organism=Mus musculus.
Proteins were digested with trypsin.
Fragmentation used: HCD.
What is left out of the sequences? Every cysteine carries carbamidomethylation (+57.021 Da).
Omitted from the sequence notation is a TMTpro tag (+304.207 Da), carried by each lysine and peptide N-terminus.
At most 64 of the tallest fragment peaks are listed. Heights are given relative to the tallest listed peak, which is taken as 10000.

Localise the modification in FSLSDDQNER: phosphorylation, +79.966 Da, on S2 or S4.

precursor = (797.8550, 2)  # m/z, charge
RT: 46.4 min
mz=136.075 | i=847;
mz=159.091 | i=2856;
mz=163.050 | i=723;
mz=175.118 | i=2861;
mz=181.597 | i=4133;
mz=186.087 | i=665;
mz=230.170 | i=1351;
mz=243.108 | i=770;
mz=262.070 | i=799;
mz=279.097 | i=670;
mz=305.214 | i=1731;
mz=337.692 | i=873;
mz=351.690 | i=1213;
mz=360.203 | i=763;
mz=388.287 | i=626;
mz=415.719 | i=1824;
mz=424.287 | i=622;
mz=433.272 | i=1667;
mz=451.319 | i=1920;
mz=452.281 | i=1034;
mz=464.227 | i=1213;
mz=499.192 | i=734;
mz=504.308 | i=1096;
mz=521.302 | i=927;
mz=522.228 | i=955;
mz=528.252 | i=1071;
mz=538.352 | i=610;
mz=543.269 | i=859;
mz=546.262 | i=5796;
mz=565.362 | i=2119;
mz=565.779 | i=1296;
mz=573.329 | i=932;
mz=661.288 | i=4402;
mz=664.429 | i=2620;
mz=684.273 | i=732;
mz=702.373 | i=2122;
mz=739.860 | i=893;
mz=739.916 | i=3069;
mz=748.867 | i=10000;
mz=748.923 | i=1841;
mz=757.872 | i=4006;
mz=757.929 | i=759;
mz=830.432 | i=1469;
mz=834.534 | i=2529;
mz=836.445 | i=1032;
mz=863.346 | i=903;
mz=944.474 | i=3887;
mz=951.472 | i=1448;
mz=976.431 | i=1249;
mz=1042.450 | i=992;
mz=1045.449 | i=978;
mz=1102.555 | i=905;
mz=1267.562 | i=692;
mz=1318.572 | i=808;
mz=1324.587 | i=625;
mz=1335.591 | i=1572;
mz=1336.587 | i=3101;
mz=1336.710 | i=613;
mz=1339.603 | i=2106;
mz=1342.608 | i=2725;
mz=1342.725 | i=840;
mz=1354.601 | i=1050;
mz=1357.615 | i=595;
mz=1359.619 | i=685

S2 carries the modification: FS[+79.9663]LSDDQNER. Placement on S2 fits y7 at 863.346 and y8 at 976.431; placement on S4 does not.

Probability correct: 99%
Annotated peaks: y1 = 175.118 | whole tag = 305.214 | a1 = 424.287 | b1 = 452.281 | b2-H3PO4 = 521.302 | y4-H2O = 528.252 | y4 = 546.262 | y5 = 661.288 | prec-H3PO4 2+ = 748.867 | b5-H3PO4 = 836.445 | y7 = 863.346 | b6-H3PO4 = 951.472 | y8 = 976.431 | y9-H3PO4 = 1045.449